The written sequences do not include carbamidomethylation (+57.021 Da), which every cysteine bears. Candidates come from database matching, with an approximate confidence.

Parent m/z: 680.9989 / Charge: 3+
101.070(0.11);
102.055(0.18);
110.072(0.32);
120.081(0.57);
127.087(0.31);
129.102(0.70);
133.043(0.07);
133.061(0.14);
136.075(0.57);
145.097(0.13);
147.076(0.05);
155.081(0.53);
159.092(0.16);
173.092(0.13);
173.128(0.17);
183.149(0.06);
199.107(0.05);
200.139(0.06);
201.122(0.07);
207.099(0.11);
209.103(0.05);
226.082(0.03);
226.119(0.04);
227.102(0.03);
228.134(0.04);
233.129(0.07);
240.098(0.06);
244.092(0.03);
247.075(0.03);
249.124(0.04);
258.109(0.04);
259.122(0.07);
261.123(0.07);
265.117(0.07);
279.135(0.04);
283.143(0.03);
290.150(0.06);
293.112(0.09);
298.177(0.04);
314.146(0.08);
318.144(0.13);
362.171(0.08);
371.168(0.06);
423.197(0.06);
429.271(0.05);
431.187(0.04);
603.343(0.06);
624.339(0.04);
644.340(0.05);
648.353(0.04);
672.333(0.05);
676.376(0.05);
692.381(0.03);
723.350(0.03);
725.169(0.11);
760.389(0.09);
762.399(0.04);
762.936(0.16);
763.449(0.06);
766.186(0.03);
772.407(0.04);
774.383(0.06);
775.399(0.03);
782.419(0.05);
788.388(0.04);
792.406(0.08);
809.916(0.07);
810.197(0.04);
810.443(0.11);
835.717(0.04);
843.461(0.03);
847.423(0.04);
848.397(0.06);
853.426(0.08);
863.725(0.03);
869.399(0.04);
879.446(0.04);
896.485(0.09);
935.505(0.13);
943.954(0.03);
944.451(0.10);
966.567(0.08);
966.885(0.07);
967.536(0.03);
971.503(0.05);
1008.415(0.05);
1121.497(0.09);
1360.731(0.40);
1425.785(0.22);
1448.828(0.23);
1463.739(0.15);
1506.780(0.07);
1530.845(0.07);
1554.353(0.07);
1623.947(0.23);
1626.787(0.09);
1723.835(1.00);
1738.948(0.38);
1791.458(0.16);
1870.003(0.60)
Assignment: GPYPYTLKLCFSTAQHAS
Match probability: 0.99
PTMs: only the fixed ones; Formula: C93H137N23O27S; Explained intensity: 38%; Bonds covered: 9 of 17; Source protein: Heterogeneous nuclear ribonucleoprotein L (Hnrnpl, Q8R081); Residues: 569-586
What each peak is:
y15: 1723.835
Y immonium: 136.075
F immonium: 120.081
b2: 155.081
H immonium: 110.072
a2: 127.087
y13: 1463.739
b3: 318.144
Q immonium: 101.070
y10: 1121.497
y14: 1626.787
y3: 314.146
PYT internal: 362.171
b7: 792.406
y15-H2O 2+: 853.426
C(cam) immonium: 133.043
b7-H2O: 774.383
a3: 290.150
y8: 848.397
y9: 1008.415
y16 2+: 943.954
y13-H2O 2+: 723.350

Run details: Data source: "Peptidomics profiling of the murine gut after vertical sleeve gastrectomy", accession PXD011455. Sample source (organism): Mus musculus. Recorded for this sample: extract: 80% acetonitrile supernatant, HLB solid phase extraction, reduced and alkylated peptides. Data were acquired on peptides that had not been treated with a protease. Acquisition was done on Q Exactive.